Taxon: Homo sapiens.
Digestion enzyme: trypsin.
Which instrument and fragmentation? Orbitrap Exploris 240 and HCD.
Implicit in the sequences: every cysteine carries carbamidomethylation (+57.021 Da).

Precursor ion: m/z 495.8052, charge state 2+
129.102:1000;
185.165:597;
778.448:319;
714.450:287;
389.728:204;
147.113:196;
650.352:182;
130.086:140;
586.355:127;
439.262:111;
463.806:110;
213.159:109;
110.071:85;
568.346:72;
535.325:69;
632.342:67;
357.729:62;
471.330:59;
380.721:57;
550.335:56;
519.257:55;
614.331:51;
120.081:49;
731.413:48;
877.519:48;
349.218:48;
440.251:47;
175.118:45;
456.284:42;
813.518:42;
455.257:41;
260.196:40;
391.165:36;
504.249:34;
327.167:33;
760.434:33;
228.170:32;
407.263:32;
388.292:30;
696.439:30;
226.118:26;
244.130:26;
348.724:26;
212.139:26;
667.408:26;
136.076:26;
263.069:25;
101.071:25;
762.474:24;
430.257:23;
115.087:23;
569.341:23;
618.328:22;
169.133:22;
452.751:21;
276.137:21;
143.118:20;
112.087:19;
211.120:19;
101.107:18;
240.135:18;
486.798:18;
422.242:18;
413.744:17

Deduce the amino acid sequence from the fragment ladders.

Since the precursor at m/z 495.8052 has charge 2+, its neutral mass is 989.596 Da.

The y-ion series, read from the C-terminus, with a start of 19.018 (water plus a proton):
y1 147.113: +128.095 = K
y2 260.196: +113.083 = L/I
y3 388.292: +128.096 = K
y4 535.325: +147.033 = M(+15.99)
y5 650.352: +115.027 = D
y6 778.448: +128.096 = K
y7 877.519: +99.071 = V
Subtracting the last y ion from MH+: 113.08 = L/I

b series read N-terminus first; origin at a proton (1.007):
b2 213.159: +212.152 = a gap that could be L/I + V
b4 456.284: +243.125 = a gap that could be D + K, or R + S
b6 731.413: +275.129 = a gap that could be F + Q, or K + M(+15.99)
Spacing between the final b ion and MH+ minus water: 241.18 = a gap that could be K + L/I

The matched sequence, LVKDM[Oxidation]KIK, has a theoretical mass of 989.594 Da. The ladders do not distinguish L from I.

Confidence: 99%
Peak labels:
- 147.113: y(1)
- 260.196: y(2)
- 388.292: y(3)
- 535.325: y(4)
- 650.352: y(5)
- 778.448: y(6)
- 389.728: y(6)++
- 877.519: y(7)
- 439.262: y(7)++
- 213.159: b(2)
- 456.284: b(4)
- 731.413: b(6)
- 129.102: y(1)-H2O
- 130.086: y(1)-NH3
- 471.330: y(4)-CH4SO
- 586.355: y(5)-CH4SO
- 632.342: y(5)-H2O
- 714.450: y(6)-CH4SO
- 760.434: y(6)-H2O
- 357.729: y(6)-CH4SO++
- 380.721: y(6)-H2O++
- 813.518: y(7)-CH4SO
- 407.263: y(7)-CH4SO++
- 430.257: y(7)-H2O++
- 413.744: b(7)-H2O++
- 185.165: a(2)
- 463.806: p-CH4SO++
- 486.798: p-H2O++
- 228.170: internal VK
- 244.130: internal KD
- 263.069: internal DM[Oxidation]
- 276.137: internal M[Oxidation]K
- 391.165: internal KDM[Oxidation]
- 504.249: internal DM[Oxidation]KI
- 519.257: internal KDM[Oxidation]K
- 101.107: imm K